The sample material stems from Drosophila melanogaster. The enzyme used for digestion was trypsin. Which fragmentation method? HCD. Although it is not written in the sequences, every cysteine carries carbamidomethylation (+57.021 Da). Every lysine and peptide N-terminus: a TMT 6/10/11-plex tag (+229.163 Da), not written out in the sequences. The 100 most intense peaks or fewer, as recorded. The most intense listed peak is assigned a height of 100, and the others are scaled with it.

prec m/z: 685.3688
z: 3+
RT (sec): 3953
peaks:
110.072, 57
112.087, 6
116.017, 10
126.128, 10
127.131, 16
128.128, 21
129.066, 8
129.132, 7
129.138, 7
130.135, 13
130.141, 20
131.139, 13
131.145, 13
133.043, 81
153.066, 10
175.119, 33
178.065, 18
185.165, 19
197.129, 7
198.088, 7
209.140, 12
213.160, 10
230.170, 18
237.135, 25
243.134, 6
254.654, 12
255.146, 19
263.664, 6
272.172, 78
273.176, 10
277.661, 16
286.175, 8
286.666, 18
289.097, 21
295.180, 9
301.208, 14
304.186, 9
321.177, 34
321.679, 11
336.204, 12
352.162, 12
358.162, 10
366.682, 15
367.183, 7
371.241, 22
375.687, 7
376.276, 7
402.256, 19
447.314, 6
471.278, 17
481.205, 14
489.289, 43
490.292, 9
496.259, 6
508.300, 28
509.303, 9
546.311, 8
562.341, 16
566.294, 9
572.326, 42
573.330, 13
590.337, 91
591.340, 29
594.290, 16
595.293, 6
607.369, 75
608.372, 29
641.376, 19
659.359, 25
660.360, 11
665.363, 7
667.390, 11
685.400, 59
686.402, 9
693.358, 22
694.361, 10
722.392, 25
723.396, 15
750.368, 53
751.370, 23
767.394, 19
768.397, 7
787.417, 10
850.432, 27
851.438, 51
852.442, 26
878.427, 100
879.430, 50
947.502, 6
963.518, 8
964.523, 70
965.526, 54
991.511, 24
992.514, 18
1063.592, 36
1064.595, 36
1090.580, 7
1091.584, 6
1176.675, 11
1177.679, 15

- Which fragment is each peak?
  878.43 [b6]; 590.34 [b4]; 133.04 [immonium C(cam)]; 272.17 [y2]; 607.37 [y5]; 964.52 [y8]; 110.07 [immonium H]; 965.53 [y8 M+1]; 750.37 [b5]; 851.44 [y7]; 879.43 [b6 M+1]; 489.29 [b3]; 572.33 [b4-H2O]; 1064.60 [y9 M+1]; 1063.59 [y9]; 175.12 [y1]; 608.37 [y5 M+1]; 591.34 [b4 M+1]; 508.30 [y4]; 850.43 [a6]; 852.44 [y7 M+1]; 237.14 [int(VH)]; 722.39 [y6]; 991.51 [b7]; 751.37 [b5 M+1]; 371.24 [y3]; 128.13 [reporter]; 289.10 [int(CQ)]; 130.14 [reporter]; 402.26 [b2]; 255.15 [y2-NH3]; 185.17 [int(LV-CO)]; 230.17 [tag ion]; 992.51 [b7 M+1]; 471.28 [b3-H2O]; 127.13 [reporter]; 562.34 [a4]; 1177.68 [y10 M+1]; 723.40 [y6 M+1]; 481.21 [int(EDVH)]; 301.21 [b1]; 130.14 [reporter]; 131.15 [reporter]; 573.33 [b4-H2O M+1]; 131.14 [reporter]; 336.20 [int(VHV)]; 209.14 [int(VH-CO)]; 352.16 [int(DVH)]; 254.65 [y4++]; 1176.68 [y10]; 273.18 [y2 M+1]; 358.16 [int(LED)]; 213.16 [int(LV)]; 126.13 [reporter]; 304.19 [y5++]; 509.30 [y4 M+1]; 490.29 [y4-H2O]; 963.52 [a7]; 1090.58 [b8]; 129.14 [reporter]; 129.13 [reporter]; 197.13 [int(VP)]; 243.13 [int(LE)]; 1091.58 [b8 M+1]; 947.50 [y8-NH3]; 112.09 [immonium R-NH3]

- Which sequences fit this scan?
  ATSTCQLVLEDVHVPR
Estimated confidence: 99%

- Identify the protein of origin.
  Short-chain specific acyl-CoA dehydrogenase, mitochondrial (Dmel\CG4860, Q9VGC2), residues 237 to 252 (not unique: other genes encoding it, 1).